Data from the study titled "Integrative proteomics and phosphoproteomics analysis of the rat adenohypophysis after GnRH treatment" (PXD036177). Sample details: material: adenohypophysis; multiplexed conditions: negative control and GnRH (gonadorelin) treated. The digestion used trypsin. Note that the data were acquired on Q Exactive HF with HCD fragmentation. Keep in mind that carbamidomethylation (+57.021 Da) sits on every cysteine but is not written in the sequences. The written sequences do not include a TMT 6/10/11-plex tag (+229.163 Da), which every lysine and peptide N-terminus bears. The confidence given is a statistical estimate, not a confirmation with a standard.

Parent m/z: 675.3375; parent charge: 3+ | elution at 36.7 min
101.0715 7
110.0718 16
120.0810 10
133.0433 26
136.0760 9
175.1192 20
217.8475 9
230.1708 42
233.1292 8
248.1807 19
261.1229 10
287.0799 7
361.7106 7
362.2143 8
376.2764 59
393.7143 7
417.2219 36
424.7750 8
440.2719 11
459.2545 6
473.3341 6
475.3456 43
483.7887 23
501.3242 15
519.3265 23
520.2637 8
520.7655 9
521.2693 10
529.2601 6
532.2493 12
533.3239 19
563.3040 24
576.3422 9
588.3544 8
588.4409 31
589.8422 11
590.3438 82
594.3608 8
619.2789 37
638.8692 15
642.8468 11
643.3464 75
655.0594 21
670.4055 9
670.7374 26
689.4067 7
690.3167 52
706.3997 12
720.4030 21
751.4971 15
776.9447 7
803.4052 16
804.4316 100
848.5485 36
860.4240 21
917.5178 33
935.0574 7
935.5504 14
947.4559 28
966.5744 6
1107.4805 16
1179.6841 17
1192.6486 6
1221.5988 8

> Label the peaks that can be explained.
175.1192 y1, 417.2219 y5, 532.2493 y6, 619.2789 y7, 690.3167 y8, 803.4052 y9, 860.4240 y10, 947.4559 y11, 1107.4805 y12, 501.3242 b3, 588.3544 b4, 689.4067 b5, 804.4316 b6, 917.5178 b7, 1221.5988 b10, 473.3341 a3, 133.0433 immonium C(cam), 230.1708 intact tag

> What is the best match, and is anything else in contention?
{"ASLSTDICSGLASDGGGAR": 0.99}

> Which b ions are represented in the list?
b3, b4, b5, b6, b7 and b10.